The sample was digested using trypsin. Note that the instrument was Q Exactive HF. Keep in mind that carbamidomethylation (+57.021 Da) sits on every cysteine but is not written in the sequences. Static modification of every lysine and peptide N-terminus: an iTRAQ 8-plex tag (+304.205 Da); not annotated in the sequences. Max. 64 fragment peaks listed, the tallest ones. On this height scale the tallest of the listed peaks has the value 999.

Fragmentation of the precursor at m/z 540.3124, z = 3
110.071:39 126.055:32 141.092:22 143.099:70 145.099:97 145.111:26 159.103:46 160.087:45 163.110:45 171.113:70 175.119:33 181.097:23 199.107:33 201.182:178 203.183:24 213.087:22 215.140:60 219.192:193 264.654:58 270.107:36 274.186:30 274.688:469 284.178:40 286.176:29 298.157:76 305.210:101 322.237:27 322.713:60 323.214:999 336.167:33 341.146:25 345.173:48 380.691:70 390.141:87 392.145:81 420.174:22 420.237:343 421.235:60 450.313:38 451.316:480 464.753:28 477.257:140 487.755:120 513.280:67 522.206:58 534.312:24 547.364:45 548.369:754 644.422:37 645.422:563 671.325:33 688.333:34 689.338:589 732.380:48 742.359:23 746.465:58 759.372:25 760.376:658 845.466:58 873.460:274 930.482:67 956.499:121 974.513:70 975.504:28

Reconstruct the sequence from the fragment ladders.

The precursor, m/z 540.3124 with charge state 3+, has neutral mass 1617.915 Da.

y ladder (C-terminus first), start = water + proton (19.018):
y1 451.316: +432.298 = K(+304.21)
y2 548.369: +97.053 = P
y3 645.422: +97.053 = P
y4 746.465: +101.043 = T
Step from the final y ion to the whole peptide (MH+): 872.46 = a gap, left open

The b series goes from the N-terminus, and its starting value is a proton (1.007):
b1 420.237: +419.230 = D with the terminal +304.21
b2 477.257: +57.020 = G
b4 689.338: +212.081 = a gap that may be D + P (this step gives no order)
b5 760.376: +71.038 = A
b6 873.460: +113.084 = L/I
b7 974.513: +101.053 = T
From: last b ion; to: whole peptide (MH+ - H2O); difference: 626.40 = a gap, left open

Sequence with mass gaps: DG<gap 212.081>ALTPPK. Leu and Ile weigh the same, so both are written L.

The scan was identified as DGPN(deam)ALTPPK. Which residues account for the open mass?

PN(deam) weighs 212.080, for the gap of 212.081.
The peptide's calculated mass is 1617.919 Da.

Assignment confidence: secure
What each peak is:
171.113 internal-TP-CO
181.097 internal-TP-H2O
199.107 internal-TP
213.087 internal-PN(deam)
215.140 internal-LT
270.107 internal-GPN(deam)
274.688 y(2)²⁺
286.176 internal-ALT
305.210 intact tag
323.214 y(3)²⁺
341.146 internal-GPN(deam)A
420.237 b(1)
451.316 y(1)
477.257 b(2)
534.312 prec-H2O³⁺
548.369 y(2)
645.422 y(3)
671.325 b(4)-H2O
689.338 b(4)
732.380 a(5)
742.359 b(5)-H2O
746.465 y(4)
760.376 b(5)
845.466 a(6)
873.460 b(6)
956.499 b(7)-H2O
974.513 b(7)